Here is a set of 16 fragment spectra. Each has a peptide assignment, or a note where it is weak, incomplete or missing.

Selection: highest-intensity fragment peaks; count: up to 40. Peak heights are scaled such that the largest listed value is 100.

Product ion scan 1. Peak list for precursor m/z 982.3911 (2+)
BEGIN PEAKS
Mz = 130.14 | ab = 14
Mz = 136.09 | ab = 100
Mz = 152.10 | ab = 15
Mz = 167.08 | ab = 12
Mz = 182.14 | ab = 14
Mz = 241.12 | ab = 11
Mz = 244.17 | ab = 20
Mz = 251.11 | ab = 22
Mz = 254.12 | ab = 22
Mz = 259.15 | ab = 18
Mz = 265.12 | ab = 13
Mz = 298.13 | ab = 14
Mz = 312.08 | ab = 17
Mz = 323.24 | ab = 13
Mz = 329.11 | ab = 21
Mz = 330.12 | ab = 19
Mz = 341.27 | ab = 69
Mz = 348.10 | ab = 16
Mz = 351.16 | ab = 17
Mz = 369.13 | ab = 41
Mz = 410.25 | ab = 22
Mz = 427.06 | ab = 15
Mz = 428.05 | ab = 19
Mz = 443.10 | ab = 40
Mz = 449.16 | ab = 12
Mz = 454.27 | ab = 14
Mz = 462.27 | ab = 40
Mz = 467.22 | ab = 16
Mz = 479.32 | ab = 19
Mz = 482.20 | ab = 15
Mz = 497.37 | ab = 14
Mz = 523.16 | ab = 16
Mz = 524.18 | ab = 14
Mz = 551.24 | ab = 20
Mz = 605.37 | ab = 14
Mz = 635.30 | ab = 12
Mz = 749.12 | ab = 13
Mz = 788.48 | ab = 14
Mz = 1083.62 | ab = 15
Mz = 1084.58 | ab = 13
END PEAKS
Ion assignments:
130.14 y1-NH3
167.08 b2-H3PO4
244.17 y2
254.12 b3-H3PO4
265.12 b2
323.24 y3-H2O
341.27 y3
369.13 b4-H3PO4
410.25 y4-H2O
428.05 y4
449.16 b4-H2O
467.22 b4
482.20 b5-H3PO4
497.37 y5-H3PO4
Peptide candidates:
1) S[Phospho]PSDLS[Phospho]PESPVLS[Phospho]SPPK: 25%
2) S[Phospho]PSDLS[Phospho]PESPVLSS[Phospho]PPK: 25%
3) S[Phospho]PSDLSPES[Phospho]PVLS[Phospho]SPPK: 20%
4) S[Phospho]PSDLSPES[Phospho]PVLSS[Phospho]PPK: 20%

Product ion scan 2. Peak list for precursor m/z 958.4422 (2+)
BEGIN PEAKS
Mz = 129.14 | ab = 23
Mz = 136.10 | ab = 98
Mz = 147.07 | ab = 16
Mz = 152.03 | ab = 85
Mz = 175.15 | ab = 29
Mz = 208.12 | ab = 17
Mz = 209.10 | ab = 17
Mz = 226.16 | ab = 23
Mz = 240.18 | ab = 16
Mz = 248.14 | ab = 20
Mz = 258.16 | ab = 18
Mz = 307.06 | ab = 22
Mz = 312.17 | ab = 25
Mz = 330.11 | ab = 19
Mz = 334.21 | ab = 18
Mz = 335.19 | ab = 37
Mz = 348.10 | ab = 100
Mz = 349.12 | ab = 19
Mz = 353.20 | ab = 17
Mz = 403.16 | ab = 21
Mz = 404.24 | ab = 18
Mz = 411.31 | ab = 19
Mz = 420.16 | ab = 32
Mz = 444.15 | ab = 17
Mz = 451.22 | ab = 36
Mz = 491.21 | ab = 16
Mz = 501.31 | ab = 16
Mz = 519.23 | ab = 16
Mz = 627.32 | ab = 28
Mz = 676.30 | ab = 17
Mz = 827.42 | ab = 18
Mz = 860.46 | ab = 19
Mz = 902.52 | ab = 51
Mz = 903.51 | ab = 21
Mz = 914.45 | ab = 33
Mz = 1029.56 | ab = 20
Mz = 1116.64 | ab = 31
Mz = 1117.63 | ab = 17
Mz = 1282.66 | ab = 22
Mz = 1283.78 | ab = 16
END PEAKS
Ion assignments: -
Peptide candidates: none found

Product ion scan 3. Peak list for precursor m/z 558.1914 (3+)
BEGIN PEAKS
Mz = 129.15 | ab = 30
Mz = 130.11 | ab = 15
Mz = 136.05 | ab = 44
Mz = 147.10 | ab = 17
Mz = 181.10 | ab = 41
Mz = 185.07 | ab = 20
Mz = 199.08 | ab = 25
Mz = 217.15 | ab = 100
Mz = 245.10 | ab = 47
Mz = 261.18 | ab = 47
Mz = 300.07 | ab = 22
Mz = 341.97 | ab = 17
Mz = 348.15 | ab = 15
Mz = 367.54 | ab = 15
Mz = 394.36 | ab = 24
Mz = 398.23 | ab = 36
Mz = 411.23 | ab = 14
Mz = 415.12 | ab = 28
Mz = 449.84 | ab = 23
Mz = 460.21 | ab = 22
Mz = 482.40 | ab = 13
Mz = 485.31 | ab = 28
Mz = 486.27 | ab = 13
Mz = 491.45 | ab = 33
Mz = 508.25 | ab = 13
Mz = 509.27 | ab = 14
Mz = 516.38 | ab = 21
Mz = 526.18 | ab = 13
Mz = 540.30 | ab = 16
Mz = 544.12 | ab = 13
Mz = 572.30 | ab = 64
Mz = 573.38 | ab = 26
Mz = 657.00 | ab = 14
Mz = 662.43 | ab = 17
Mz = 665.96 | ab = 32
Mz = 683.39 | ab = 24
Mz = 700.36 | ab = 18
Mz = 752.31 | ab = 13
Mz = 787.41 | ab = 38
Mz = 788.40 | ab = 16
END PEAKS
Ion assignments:
129.15 y1-H2O
147.10 y1
217.15 a2
245.10 b2
261.18 y3
394.36 y8^2
398.23 y4
449.84 y9-H2O^2
485.31 y5
516.38 y10^2
544.12 b5-H3PO4
572.30 y6
573.38 y6 M+1
665.96 y13-H3PO4^2
700.36 y7
787.41 y8
788.40 y8 M+1
Peptide candidates:
1) DEDS[Phospho]DDESQSSHGGK: 98%
Monoisotopic mass: 1671.5533 Da

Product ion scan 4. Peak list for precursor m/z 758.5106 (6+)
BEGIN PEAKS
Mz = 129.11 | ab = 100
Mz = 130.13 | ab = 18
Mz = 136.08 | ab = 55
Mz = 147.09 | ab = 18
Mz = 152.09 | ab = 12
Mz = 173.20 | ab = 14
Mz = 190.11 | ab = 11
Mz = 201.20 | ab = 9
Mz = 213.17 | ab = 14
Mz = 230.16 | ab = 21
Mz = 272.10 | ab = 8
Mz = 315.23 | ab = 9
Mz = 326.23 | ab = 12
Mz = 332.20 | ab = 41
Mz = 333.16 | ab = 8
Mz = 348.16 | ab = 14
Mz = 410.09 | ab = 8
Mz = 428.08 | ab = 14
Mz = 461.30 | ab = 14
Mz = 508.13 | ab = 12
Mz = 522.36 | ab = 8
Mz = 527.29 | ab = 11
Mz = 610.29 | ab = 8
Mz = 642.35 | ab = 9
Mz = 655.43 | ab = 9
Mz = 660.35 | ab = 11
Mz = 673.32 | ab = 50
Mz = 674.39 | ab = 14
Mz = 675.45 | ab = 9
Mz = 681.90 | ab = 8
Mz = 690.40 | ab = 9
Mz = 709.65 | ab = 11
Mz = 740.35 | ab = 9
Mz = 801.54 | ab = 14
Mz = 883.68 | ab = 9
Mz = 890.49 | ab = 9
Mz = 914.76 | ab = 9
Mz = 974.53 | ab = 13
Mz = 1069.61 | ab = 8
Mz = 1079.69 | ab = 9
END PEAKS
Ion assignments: -
Peptide candidates: unassigned

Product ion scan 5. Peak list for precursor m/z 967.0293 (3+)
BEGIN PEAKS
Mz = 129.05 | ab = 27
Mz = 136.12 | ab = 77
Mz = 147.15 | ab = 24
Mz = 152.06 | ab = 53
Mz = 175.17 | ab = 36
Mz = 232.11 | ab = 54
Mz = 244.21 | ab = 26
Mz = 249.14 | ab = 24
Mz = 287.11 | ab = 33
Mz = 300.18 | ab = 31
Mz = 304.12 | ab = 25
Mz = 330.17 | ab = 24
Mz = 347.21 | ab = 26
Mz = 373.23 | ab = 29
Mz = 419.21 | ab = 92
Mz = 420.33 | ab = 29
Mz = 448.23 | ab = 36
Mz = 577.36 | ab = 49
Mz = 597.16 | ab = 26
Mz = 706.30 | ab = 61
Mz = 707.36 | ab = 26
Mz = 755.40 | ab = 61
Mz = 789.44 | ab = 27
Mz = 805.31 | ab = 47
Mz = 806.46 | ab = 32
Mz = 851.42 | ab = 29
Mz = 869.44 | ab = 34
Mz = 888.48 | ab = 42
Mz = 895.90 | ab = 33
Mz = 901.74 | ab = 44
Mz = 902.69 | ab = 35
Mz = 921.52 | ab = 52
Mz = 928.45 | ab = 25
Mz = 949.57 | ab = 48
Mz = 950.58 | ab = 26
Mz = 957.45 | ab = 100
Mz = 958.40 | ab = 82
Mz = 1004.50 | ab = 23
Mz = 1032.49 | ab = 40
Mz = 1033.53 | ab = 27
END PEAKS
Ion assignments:
175.17 y1
232.11 y2
287.11 b5^2 or b2-NH3
304.12 b2
419.21 b3
420.33 b3 M+1
448.23 y4
577.36 y5
706.30 y6
707.36 y6 M+1
789.44 b7
805.31 y7 or b14^2
888.48 y8-H3PO4
957.45 b16^2
1004.50 a9
1032.49 b9
1033.53 b9 M+1
Peptide candidates:
1) FRDPGSENEFADDEHS[Phospho]T[Phospho]VEESEGR: 95%
Monoisotopic mass: 2898.0655 Da

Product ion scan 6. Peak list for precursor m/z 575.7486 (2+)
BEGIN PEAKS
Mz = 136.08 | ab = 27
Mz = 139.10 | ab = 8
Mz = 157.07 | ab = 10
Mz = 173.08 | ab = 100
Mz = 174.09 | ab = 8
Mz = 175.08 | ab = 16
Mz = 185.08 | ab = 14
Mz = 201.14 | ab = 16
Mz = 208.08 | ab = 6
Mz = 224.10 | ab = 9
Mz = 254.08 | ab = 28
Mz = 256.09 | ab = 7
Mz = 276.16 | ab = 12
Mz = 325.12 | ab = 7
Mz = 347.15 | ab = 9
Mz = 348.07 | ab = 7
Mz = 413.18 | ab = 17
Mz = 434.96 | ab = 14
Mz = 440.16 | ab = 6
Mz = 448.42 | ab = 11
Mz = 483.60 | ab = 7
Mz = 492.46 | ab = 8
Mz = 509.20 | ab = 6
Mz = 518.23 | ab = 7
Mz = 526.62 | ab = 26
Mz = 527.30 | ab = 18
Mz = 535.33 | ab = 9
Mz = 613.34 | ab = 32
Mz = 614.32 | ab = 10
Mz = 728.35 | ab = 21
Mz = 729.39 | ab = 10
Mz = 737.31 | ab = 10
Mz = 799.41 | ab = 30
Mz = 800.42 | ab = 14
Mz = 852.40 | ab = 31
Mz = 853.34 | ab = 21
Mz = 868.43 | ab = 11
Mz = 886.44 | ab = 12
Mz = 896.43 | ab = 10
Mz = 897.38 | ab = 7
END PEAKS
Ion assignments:
157.07 a2 or y1-H2O
175.08 y1
185.08 b2
254.08 b3-H3PO4
276.16 y2
325.12 b4-H3PO4
413.18 y3
434.96 y8-H3PO4^2
440.16 b5-H3PO4
509.20 y4-NH3
613.34 y5
614.32 y5 M+1
728.35 y6
729.39 y6 M+1
799.41 y7
800.42 y7 M+1
868.43 y8-H3PO4
Peptide candidates:
1) SPS[Phospho]ADSIHTR: 85%
2) S[Phospho]PSADSIHTR: 15%
Monoisotopic mass: 1149.4816 Da

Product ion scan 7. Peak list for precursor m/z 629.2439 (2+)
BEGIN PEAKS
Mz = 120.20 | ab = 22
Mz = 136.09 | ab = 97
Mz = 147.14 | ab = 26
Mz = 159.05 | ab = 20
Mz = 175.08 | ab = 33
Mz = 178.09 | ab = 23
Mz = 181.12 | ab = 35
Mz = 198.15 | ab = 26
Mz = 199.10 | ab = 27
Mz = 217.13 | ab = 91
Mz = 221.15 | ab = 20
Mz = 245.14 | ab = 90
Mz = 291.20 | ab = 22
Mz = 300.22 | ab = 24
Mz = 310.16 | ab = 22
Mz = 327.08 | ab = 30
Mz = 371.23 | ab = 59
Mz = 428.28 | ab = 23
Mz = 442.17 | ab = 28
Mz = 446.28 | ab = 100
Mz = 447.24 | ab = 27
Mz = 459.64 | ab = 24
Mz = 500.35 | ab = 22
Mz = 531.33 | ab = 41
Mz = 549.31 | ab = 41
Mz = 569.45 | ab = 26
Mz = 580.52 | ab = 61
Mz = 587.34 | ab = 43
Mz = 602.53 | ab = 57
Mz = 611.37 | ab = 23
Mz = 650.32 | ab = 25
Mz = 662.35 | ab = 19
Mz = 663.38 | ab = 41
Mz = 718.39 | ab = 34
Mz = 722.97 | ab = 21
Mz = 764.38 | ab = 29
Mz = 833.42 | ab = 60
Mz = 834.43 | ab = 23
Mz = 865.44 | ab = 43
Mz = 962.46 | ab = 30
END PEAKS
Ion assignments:
175.08 y1
198.15 b2-H3PO4
327.08 b3-H3PO4
371.23 y3
442.17 b4-H3PO4
500.35 y4
580.52 precursor-H3PO4^2
587.34 y5
718.39 y6
833.42 y7
834.43 y7 M+1
962.46 y8
Peptide candidates:
1) S[Phospho]QEDMSEPVR: 99%
Monoisotopic mass: 1256.4744 Da

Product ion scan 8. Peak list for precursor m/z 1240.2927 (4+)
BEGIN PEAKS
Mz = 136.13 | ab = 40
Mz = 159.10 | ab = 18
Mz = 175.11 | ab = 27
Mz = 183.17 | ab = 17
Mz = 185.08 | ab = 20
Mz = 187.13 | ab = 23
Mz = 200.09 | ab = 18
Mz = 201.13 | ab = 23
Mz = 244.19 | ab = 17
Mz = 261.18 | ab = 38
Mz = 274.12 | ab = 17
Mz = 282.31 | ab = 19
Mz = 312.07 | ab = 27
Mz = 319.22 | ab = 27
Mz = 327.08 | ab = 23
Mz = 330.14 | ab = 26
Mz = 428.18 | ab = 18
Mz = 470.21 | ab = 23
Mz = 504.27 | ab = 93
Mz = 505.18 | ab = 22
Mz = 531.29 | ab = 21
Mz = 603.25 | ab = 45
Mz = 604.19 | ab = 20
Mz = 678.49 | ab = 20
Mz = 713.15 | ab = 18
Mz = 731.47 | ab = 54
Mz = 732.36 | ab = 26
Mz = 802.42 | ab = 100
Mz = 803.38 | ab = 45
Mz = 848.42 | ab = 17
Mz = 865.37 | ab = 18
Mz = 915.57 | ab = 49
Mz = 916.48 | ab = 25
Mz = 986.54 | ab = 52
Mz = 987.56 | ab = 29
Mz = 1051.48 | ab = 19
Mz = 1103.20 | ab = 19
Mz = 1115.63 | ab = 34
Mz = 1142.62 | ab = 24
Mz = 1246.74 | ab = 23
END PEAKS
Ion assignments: -
Peptide candidates: unassigned

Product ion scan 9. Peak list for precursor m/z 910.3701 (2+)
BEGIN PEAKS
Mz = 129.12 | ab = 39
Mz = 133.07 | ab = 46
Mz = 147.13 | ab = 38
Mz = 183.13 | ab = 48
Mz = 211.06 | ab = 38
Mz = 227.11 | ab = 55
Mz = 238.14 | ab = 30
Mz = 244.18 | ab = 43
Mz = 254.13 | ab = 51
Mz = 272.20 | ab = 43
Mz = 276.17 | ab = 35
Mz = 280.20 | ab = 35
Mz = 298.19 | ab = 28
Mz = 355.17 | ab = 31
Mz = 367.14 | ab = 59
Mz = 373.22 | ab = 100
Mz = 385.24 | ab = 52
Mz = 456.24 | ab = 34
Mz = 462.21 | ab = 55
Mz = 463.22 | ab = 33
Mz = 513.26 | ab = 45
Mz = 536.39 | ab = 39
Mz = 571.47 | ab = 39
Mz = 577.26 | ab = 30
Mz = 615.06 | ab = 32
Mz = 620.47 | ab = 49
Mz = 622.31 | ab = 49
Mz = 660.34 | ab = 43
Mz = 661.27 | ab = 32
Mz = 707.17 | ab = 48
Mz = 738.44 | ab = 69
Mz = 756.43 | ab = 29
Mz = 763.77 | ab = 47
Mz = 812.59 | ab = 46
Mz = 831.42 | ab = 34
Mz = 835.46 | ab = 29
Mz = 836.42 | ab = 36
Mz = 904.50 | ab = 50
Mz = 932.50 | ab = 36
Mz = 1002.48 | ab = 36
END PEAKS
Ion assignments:
129.12 y1-H2O
147.13 y1
183.13 a2
211.06 b2
276.17 y2
280.20 b3-H2O
298.19 b3
367.14 b4-H2O
373.22 y3
385.24 b4
456.24 y4-H3PO4
513.26 y5-H3PO4
622.31 b7-H3PO4
738.44 y7-H3PO4
756.43 y14-H3PO4^2
836.42 y7
1002.48 y9-H3PO4
Peptide candidates:
1) LPSSPAS[Phospho]PS[Phospho]PKGT[Phospho]PEK: 60%
2) LPSS[Phospho]PASPS[Phospho]PKGT[Phospho]PEK: 35%
3) LPS[Phospho]SPASPS[Phospho]PKGT[Phospho]PEK: 5%

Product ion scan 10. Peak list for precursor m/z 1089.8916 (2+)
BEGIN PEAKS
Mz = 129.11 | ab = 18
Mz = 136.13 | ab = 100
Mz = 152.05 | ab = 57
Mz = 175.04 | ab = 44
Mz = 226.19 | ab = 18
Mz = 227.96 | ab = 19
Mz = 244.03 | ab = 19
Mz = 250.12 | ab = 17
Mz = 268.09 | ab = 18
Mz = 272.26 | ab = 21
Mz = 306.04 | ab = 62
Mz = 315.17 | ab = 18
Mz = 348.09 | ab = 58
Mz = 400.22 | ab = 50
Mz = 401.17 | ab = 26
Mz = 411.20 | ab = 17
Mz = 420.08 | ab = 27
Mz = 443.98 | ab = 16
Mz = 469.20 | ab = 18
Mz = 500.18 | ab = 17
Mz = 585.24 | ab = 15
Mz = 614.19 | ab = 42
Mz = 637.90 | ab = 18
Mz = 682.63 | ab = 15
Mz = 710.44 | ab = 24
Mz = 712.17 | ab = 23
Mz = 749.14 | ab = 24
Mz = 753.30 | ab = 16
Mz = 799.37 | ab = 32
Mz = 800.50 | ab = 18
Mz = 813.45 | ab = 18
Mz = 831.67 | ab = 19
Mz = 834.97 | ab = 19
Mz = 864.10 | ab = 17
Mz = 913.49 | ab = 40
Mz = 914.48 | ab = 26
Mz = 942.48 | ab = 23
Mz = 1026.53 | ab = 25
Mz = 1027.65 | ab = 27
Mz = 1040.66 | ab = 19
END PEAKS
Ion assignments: -
Peptide candidates: not identified

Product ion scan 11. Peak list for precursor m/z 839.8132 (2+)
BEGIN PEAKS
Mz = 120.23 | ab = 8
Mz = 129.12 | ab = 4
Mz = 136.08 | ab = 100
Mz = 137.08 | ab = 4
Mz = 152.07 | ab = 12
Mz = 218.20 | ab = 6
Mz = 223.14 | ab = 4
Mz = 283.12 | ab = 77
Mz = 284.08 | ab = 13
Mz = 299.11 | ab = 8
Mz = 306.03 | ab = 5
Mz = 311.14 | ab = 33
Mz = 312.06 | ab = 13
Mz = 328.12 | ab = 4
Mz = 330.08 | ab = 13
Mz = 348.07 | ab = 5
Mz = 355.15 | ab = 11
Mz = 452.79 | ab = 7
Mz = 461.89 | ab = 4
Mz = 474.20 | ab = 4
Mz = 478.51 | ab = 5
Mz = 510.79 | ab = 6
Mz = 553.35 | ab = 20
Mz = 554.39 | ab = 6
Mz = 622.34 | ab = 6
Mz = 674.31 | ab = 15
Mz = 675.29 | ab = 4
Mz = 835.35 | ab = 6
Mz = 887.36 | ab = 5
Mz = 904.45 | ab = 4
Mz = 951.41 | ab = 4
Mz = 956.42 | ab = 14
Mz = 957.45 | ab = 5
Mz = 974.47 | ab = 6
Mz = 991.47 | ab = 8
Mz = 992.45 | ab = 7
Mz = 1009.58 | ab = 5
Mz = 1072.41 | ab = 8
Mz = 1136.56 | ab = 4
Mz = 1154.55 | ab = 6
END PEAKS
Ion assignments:
129.12 y1-H2O
136.08 immonium Y
218.20 y2
283.12 a2
311.14 b2
355.15 y3
474.20 b3
510.79 y10-H3PO4^2
553.35 y5
622.34 y6-H3PO4
887.36 y7
956.42 y8-H2O
957.45 y8-H2O M+1
974.47 y8
Peptide candidates:
1) FYYSSGSS[Phospho]S[Phospho]PTHAK: 45%
2) FYYSS[Phospho]GSSS[Phospho]PTHAK: 25%
3) FYYS[Phospho]SGSSS[Phospho]PTHAK: 10%
4) FYYSSGS[Phospho]SS[Phospho]PTHAK: 5%

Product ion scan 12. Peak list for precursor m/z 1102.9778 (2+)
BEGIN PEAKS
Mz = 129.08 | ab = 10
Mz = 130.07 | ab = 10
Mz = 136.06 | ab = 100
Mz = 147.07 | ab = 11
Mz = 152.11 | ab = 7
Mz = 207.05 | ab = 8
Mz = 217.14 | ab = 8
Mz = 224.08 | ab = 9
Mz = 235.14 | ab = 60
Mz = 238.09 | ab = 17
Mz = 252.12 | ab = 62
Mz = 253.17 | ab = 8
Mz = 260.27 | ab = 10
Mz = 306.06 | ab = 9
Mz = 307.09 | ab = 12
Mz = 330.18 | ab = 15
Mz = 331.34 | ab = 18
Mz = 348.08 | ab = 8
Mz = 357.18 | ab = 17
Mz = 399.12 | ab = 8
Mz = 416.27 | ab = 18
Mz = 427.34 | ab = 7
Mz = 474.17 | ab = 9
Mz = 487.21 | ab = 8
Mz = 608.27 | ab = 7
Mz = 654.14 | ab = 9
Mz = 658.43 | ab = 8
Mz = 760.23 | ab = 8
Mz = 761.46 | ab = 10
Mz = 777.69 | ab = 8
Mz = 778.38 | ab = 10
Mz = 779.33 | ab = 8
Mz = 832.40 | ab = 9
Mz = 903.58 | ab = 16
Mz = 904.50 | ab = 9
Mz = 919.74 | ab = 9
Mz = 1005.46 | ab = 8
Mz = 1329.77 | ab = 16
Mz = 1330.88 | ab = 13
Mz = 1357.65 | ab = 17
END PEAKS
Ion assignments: -
Peptide candidates: unknown

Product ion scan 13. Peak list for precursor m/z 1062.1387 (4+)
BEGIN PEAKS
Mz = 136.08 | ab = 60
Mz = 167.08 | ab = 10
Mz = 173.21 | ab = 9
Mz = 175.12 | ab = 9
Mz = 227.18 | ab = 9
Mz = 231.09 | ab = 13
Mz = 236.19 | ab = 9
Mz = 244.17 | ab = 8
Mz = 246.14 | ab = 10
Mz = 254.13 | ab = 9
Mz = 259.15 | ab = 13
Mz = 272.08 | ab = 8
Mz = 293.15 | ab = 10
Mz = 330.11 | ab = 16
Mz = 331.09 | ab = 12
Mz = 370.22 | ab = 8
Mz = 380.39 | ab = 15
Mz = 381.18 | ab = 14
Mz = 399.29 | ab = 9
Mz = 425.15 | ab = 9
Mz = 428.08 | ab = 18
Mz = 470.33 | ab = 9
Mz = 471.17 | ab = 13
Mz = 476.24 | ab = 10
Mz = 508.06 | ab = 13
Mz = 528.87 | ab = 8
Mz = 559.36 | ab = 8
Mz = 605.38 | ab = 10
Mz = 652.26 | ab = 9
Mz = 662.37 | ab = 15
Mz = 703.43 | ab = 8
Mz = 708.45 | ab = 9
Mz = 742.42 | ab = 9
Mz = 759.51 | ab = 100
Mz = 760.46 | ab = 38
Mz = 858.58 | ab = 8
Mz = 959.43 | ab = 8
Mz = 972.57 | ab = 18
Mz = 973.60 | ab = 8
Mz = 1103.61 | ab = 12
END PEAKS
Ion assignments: -
Peptide candidates: unassigned

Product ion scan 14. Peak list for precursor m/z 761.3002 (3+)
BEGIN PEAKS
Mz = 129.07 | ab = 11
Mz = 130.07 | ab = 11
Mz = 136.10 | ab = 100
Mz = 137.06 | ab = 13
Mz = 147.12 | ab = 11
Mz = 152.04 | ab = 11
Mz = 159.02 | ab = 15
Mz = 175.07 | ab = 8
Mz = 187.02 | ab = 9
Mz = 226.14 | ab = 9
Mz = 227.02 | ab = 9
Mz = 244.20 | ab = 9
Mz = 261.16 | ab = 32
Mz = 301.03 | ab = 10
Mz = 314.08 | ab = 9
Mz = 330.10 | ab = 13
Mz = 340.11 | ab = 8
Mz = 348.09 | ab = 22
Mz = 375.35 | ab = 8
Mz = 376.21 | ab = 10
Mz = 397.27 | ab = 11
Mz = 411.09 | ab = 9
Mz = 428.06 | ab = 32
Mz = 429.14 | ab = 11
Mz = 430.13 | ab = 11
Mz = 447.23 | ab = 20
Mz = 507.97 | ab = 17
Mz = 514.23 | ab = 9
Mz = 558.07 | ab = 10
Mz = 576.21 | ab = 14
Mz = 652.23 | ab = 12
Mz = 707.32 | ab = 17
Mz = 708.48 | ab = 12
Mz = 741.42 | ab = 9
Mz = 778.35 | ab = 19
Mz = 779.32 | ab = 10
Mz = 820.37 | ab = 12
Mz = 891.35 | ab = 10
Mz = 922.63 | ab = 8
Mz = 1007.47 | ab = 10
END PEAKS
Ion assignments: -
Peptide candidates: no reliable match

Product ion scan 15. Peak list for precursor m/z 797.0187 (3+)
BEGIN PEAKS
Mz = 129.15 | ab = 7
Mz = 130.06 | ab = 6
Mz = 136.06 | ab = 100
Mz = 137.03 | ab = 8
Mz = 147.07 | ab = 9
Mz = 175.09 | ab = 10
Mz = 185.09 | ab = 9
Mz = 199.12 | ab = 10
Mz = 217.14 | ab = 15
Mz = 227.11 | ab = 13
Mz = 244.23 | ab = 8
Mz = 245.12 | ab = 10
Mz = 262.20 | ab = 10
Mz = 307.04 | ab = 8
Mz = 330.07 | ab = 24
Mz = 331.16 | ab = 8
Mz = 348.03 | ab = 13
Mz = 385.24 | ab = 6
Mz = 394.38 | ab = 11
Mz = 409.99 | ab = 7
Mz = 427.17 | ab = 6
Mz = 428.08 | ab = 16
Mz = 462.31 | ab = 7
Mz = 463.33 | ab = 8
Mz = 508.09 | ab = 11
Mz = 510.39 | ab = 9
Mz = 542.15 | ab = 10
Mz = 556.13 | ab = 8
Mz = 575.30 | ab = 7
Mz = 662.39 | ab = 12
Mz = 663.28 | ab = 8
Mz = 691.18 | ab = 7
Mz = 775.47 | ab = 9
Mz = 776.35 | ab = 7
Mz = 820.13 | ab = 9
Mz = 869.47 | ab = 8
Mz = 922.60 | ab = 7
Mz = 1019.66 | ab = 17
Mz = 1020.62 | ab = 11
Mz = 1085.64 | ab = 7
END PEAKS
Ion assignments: -
Peptide candidates: unknown

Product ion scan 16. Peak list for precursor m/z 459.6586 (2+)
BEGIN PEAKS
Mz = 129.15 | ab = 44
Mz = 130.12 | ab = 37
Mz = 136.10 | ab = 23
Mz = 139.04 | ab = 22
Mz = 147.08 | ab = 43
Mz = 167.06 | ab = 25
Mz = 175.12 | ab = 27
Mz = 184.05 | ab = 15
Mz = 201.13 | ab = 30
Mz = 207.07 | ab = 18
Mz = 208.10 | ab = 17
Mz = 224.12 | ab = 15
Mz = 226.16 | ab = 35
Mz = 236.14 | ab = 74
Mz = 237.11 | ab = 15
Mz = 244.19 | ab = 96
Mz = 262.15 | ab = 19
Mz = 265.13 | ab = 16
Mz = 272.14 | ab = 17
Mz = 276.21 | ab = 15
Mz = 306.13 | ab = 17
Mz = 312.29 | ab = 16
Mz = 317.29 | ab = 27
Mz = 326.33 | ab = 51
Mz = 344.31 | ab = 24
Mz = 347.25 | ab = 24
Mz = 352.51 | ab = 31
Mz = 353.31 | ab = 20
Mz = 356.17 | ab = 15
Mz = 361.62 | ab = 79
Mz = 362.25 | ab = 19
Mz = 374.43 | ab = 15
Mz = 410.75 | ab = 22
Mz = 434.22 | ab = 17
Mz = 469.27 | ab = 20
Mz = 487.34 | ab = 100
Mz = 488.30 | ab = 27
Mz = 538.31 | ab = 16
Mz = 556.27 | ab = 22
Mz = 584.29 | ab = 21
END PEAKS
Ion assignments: -
Peptide candidates: unassigned

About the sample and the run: The origin of the sample is Mus musculus. The mass spectrometer was Orbitrap Fusion Lumos. MS2 resolution: low (0.5 m/z tolerance).